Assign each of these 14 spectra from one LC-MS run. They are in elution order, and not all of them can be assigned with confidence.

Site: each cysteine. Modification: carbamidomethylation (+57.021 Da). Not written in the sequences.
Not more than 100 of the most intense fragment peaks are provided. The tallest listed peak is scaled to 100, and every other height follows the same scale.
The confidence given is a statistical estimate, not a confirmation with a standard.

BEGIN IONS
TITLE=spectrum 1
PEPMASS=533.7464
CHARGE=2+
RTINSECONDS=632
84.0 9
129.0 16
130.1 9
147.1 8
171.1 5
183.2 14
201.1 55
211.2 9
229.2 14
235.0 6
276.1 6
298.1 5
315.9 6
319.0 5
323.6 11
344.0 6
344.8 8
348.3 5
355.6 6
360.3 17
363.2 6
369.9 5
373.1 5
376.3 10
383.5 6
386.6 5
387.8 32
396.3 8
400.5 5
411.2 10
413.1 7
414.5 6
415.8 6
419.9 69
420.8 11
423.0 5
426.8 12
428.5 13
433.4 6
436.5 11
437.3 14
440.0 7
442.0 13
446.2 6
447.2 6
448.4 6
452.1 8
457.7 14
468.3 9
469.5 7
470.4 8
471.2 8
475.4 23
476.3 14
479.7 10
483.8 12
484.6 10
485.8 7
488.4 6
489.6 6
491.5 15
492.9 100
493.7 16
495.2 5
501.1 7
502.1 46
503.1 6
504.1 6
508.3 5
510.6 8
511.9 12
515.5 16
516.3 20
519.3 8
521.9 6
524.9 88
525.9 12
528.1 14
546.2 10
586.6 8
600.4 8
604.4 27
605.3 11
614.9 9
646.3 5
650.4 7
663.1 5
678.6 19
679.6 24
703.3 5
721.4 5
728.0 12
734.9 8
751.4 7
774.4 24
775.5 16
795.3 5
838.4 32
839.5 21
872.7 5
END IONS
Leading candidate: EVSM[Oxidation]EDGRK
Posterior probability: 90%
Next best: none
Modified residues: oxidation on M4; Formula: C41H71N13O18S; Precursor error: +2.0 ppm
Assigned peaks: 147.1: y1, 360.3: y3, 475.4: y4, 604.4: y5, 751.4: y6, 376.3: y6^2+, 838.4: y7, 419.9: y7^2+, 229.2: b2, 211.2: b2-H2O, 298.1: b3-H2O, 201.1: a2, 524.9: parent-H2O^2+, 605.3: y5 isotope, 839.5: y7 isotope

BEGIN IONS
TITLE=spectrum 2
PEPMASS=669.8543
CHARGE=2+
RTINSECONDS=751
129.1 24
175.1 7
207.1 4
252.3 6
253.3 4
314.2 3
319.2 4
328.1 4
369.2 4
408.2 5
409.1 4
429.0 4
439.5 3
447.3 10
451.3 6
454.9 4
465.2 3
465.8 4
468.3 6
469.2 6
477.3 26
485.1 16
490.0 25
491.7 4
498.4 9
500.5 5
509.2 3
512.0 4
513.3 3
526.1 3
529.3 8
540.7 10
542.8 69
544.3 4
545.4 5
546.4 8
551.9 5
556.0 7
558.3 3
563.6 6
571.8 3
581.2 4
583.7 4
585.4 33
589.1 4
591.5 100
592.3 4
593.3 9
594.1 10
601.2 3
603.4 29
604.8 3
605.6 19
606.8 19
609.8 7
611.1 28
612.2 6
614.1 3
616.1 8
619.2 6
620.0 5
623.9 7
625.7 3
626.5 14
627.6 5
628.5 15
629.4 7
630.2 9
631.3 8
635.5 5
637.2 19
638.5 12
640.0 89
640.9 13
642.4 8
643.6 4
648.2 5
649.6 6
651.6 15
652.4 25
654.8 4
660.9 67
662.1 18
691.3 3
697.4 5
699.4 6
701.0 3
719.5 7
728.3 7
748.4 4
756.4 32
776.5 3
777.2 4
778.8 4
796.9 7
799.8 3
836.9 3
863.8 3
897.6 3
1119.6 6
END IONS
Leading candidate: ELPHEVGSTTLR
Posterior probability: 25%
Next best: none of these (75%)
Assigned peaks: 175.1: y1, 605.6: y11^2+, 477.3: b4, 660.9: parent-H2O^2+

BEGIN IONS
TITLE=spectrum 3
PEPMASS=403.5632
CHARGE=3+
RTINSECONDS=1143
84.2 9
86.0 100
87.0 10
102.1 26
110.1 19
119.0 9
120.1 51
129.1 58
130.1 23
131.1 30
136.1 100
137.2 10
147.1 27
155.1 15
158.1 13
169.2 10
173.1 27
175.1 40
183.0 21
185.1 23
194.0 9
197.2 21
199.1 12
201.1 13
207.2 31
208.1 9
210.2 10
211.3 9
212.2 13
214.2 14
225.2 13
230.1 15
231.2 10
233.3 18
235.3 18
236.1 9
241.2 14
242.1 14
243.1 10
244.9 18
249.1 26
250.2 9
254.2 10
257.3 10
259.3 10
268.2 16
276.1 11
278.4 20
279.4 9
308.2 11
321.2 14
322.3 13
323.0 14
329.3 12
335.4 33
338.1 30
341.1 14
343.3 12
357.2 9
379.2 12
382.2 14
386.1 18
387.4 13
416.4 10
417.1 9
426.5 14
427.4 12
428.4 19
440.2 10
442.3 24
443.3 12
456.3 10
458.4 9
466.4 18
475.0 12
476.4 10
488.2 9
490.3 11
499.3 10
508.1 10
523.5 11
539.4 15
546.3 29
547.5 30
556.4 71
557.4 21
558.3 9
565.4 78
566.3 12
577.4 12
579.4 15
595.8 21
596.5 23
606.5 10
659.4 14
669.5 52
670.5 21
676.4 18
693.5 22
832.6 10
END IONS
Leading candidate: unknown

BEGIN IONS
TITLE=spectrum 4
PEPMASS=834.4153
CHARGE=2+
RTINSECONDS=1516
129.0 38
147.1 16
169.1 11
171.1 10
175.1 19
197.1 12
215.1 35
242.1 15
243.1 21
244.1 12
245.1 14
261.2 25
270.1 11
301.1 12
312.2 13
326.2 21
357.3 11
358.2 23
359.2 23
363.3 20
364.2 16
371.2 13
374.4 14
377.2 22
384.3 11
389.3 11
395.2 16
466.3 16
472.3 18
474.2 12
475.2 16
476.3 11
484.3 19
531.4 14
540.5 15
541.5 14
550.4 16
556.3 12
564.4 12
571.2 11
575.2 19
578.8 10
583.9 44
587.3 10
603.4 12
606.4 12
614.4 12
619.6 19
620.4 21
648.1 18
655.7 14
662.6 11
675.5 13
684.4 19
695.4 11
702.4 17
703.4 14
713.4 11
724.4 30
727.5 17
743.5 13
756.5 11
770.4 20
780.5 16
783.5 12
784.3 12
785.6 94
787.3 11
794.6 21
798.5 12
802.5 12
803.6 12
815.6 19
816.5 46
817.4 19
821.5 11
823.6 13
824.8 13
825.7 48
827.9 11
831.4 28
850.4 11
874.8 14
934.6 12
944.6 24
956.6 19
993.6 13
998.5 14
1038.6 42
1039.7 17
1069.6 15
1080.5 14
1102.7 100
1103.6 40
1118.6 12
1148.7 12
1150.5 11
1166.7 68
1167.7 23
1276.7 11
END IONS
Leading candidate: KGGSGYSSPGDSITINK
Posterior probability: 99%
Next best: none
Modified residues: none; Formula: C70H114N20O27; Precursor error: -0.1 ppm
Assigned peaks: 147.1: y1, 261.2: y2, 374.4: y3, 475.2: y4, 675.5: y6, 944.6: y9, 1118.6: y11, 243.1: b3, 550.4: b6, 724.4: b8, 821.5: b9, 993.6: b11, 1080.5: b12, 129.0: y1-H2O, 357.3: y3-NH3, 169.1: b2-NH3, 312.2: b4-H2O, 620.4: b7-NH3, 1276.7: b14-H2O, 215.1: a3, 825.7: parent-H2O^2+

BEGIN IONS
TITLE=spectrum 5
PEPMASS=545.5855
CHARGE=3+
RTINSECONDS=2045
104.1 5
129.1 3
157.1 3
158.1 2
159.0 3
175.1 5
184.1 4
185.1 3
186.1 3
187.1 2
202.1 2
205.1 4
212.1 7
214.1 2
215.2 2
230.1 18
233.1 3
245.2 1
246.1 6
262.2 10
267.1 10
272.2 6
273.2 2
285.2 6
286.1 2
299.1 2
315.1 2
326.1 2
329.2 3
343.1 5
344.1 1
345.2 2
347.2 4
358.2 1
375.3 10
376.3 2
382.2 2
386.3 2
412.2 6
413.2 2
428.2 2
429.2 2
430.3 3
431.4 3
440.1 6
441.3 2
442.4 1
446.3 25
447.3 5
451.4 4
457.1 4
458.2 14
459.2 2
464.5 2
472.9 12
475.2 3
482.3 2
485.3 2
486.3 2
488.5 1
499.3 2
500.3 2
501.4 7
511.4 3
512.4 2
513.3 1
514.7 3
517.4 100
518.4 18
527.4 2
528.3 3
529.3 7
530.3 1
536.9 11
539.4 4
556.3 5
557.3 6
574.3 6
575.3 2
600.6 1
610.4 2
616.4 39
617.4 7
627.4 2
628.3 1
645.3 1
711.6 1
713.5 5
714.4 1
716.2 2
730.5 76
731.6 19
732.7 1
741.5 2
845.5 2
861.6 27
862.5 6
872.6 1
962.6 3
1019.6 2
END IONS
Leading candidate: none found

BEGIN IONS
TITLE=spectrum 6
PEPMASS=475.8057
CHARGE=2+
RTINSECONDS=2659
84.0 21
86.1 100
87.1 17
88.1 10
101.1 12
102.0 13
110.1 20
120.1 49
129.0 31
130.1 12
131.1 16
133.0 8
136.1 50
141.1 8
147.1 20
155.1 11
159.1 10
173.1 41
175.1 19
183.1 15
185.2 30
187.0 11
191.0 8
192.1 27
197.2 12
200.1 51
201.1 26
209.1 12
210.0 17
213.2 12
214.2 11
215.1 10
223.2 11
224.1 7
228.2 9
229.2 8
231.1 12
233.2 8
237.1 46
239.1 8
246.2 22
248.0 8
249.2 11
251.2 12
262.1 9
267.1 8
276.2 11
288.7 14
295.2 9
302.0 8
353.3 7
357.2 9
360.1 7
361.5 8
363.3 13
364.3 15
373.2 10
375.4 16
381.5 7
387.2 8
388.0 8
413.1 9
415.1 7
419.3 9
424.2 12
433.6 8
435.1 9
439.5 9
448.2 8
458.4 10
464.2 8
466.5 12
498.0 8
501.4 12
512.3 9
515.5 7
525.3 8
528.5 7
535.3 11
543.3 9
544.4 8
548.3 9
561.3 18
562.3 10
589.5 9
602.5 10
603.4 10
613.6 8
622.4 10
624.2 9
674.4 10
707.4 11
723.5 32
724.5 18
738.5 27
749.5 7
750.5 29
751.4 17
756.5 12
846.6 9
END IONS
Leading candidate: VLLLHLDK
Posterior probability: 40%
Next best: none of these (60%)
Assigned peaks: 147.1: y1, 262.1: y2, 375.4: y3, 512.3: y4, 738.5: y6, 213.2: b2, 129.0: y1-H2O, 185.2: a2, 86.1: imm(L/I), 110.1: imm(H)

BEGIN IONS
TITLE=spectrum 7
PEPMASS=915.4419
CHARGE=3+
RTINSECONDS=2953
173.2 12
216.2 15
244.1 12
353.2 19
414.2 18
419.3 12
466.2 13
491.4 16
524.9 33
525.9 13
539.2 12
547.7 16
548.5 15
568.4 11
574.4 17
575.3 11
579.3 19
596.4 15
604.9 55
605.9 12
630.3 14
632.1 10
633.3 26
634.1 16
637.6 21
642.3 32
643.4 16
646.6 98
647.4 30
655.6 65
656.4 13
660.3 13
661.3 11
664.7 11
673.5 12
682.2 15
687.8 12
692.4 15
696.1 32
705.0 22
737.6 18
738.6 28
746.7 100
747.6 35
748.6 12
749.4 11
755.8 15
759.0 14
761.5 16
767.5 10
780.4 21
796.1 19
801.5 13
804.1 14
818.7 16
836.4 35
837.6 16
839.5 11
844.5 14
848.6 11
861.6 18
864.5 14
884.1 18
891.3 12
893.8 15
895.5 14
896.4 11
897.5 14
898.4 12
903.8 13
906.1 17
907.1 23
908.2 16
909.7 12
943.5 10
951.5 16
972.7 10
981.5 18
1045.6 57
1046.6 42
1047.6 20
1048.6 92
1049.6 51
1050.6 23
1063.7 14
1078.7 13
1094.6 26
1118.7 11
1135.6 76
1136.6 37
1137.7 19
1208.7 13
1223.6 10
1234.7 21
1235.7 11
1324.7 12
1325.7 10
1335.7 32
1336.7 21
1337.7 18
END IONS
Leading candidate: no confident match

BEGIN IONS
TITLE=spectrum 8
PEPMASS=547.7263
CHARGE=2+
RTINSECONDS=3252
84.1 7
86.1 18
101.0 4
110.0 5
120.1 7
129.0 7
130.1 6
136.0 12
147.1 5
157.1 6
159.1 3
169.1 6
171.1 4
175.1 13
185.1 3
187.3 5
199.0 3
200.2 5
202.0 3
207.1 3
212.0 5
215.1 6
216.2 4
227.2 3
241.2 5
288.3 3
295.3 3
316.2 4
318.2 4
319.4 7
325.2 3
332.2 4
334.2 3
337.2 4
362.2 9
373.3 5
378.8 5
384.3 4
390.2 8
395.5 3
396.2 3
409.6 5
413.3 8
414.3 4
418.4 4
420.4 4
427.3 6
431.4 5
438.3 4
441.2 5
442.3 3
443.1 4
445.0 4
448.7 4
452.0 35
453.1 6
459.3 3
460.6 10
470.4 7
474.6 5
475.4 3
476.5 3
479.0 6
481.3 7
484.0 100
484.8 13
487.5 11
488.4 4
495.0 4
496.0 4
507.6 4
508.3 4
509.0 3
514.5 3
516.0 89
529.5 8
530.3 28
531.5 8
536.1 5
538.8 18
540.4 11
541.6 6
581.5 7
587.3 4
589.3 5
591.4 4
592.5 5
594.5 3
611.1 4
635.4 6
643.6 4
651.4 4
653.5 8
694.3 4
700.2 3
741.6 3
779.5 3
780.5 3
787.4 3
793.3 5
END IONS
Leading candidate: no reliable match

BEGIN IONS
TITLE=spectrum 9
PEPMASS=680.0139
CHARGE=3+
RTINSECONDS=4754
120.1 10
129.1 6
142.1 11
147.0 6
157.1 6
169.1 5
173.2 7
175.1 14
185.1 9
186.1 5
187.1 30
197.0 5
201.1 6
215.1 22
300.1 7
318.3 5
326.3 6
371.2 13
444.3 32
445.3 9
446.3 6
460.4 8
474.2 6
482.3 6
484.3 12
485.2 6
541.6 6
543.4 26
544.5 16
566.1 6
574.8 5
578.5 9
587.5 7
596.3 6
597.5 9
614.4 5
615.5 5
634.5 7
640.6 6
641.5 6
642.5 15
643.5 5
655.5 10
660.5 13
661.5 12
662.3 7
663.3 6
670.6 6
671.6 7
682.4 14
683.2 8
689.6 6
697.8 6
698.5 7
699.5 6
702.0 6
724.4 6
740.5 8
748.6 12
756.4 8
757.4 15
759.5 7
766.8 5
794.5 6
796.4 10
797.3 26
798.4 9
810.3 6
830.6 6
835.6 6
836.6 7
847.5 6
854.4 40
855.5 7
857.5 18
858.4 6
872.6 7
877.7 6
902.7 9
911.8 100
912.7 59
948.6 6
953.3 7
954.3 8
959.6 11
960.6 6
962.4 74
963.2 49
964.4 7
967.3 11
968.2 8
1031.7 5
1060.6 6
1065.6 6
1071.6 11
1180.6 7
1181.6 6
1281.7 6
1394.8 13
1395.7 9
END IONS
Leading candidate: not identified

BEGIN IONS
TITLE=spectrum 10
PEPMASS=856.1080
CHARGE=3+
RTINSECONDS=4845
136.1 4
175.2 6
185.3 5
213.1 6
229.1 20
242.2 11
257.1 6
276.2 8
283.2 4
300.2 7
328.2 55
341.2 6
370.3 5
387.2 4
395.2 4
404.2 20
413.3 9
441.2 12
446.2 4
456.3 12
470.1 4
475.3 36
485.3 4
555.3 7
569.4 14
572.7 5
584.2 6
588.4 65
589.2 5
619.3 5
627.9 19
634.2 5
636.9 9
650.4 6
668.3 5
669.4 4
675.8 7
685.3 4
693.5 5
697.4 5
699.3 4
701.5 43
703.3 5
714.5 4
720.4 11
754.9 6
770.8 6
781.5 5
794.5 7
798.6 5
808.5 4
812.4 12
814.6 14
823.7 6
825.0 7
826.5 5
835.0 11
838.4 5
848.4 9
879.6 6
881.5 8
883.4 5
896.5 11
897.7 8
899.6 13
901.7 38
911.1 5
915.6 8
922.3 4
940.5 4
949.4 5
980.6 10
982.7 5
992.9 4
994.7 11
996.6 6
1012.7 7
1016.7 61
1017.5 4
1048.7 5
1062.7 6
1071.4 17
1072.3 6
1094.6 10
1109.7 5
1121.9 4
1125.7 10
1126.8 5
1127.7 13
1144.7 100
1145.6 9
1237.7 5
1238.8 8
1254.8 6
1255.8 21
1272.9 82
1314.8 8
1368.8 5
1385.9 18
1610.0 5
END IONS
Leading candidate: unknown

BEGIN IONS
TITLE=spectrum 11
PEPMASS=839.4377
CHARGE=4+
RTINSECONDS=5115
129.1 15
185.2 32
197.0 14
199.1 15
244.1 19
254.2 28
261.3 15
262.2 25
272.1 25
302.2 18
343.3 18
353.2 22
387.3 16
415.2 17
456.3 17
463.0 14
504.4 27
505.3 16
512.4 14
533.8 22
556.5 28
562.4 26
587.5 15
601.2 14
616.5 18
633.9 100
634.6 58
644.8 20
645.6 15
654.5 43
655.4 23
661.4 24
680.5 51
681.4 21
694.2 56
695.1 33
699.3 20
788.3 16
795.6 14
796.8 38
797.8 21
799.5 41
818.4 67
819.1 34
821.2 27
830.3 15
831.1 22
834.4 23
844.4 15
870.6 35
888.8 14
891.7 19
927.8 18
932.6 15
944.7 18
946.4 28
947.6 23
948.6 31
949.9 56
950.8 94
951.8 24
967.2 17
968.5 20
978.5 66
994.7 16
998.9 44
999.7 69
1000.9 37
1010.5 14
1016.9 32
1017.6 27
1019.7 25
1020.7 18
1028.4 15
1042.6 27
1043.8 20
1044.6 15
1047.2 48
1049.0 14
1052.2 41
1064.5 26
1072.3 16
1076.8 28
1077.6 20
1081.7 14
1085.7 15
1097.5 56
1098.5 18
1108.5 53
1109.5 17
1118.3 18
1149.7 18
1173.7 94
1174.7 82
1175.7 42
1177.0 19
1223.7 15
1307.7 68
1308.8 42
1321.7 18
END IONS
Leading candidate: unassigned

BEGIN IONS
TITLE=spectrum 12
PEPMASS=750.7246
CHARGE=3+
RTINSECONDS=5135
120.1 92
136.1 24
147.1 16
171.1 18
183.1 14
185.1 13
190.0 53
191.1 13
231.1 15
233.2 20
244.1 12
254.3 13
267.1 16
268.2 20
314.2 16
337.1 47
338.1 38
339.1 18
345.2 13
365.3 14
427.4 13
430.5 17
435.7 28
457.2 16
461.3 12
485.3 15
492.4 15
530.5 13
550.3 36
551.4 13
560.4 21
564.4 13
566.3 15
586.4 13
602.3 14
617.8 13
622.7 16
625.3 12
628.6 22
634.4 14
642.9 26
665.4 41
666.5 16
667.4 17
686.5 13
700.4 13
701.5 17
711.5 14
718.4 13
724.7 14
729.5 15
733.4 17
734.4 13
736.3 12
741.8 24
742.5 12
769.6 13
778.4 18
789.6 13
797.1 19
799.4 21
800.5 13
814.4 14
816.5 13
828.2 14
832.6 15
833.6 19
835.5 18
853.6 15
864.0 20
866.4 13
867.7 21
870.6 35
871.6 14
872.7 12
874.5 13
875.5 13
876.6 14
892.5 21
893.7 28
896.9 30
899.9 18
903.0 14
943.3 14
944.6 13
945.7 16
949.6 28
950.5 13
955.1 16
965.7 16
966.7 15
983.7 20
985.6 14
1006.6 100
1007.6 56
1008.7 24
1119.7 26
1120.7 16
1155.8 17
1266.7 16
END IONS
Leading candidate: none found

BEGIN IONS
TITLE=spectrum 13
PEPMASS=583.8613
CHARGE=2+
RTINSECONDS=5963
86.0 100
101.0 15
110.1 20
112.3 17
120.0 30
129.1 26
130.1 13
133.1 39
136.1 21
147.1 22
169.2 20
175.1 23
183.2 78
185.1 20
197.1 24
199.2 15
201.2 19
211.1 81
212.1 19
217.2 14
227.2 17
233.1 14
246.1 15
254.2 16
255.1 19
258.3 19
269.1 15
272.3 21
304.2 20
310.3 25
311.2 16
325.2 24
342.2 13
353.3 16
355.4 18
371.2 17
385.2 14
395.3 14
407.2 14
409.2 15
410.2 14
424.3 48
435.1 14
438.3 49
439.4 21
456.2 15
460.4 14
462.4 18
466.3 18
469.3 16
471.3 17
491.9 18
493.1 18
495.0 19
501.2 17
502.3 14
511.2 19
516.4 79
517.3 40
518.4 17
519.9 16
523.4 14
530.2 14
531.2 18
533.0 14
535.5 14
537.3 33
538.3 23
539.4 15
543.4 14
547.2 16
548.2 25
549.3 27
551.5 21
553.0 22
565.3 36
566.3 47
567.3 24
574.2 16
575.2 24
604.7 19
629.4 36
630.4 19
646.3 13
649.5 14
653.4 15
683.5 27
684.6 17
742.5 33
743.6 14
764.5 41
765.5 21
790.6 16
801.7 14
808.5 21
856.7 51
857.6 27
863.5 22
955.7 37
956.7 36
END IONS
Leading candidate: none found

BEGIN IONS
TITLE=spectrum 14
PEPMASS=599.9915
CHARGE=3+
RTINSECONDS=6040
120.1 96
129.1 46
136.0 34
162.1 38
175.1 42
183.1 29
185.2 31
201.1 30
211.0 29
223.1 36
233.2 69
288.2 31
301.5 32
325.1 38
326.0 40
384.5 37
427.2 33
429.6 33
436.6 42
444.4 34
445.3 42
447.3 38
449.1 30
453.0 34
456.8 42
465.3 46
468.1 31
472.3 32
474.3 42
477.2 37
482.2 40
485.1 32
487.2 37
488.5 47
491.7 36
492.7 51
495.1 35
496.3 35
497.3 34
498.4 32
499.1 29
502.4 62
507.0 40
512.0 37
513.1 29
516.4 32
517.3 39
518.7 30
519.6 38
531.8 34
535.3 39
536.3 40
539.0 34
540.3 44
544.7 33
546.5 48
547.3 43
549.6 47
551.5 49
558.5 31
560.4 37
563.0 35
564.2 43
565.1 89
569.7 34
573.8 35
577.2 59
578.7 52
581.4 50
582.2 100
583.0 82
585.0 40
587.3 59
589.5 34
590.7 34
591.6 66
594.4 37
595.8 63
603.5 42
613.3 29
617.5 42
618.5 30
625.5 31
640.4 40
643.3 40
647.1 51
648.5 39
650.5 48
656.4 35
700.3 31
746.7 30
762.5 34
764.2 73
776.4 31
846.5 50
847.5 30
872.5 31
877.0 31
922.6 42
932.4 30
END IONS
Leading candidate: not identified

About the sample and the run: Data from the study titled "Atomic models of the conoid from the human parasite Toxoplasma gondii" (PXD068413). organism=Toxoplasma gondii. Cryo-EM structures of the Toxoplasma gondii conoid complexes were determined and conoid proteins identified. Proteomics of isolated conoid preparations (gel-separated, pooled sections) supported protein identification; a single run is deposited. The protease used was trypsin. MS used: Orbitrap Eclipse. Fragment m/z values are accurate only to about 0.5.